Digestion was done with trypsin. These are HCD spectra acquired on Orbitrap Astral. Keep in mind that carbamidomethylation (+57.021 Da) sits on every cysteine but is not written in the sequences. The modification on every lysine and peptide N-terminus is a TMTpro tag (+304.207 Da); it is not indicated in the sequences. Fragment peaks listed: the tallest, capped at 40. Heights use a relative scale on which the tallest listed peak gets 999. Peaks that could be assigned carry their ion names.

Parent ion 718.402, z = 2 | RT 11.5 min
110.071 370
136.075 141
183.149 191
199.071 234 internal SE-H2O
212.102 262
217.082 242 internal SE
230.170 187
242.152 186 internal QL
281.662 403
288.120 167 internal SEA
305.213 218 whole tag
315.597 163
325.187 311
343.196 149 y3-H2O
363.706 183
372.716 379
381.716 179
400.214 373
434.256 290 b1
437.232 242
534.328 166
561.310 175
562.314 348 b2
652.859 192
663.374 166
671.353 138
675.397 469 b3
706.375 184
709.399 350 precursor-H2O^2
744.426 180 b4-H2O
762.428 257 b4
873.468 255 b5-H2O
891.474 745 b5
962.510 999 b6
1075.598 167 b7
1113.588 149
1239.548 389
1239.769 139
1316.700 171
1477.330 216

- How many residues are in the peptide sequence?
  The peptide has 10 residues.

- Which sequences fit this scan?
  #1 EQLSEALQTI: almost certain, 99%

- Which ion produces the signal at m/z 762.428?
  The ion at m/z 762.428 is b4, corresponding to the first 4 residues (EQLS), charge 1+.

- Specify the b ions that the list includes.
  b1, b2, b3, b4, b5, b6 and b7.

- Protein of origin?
  Dystonin (DST, Q03001), residues 1486 to 1495.